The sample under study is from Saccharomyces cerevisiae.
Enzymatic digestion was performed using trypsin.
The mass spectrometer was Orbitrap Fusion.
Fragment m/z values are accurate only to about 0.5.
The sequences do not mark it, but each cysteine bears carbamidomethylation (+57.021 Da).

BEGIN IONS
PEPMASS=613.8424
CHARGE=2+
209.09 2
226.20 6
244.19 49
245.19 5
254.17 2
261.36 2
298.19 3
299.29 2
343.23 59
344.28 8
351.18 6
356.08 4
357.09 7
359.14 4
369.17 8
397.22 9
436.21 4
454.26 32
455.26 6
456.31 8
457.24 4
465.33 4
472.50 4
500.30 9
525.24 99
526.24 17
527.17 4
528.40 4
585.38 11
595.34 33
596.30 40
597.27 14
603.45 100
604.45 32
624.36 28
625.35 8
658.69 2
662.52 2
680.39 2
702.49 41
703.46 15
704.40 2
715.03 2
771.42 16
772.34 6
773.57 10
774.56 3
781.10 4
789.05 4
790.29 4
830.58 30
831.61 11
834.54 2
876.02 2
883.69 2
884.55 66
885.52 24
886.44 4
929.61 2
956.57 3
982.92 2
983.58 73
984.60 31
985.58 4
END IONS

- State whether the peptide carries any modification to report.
  Yes. The peptide carries the following: cyclisation to pyroglutamate on the N-terminus.

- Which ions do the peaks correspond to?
  226.20 is y2-H2O, 244.19 is y2, 298.19 is b3, 343.23 is y3, 369.17 is a4, 397.22 is b4, 436.21 is b5-H2O, 454.26 is b5, 455.26 is b5 M+1, 456.31 is y4, 465.33 is y9 2+, 525.24 is b6, 526.24 is b6 M+1, 585.38 is y5-H2O, 603.45 is y5, 604.45 is y5 M+1, 624.36 is b7, 625.35 is b7 M+1, 702.49 is y6, 703.46 is y6 M+1, 771.42 is b8, 772.34 is b8 M+1, 773.57 is y7, 774.56 is y7 M+1, 830.58 is y8, 831.61 is y8 M+1, 884.55 is b9, 885.52 is b9 M+1, 929.61 is y9, 983.58 is b10, 984.60 is b10 M+1

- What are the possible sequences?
  - [Gln->pyro-Glu]-QGEVGAVFIVPK (99%)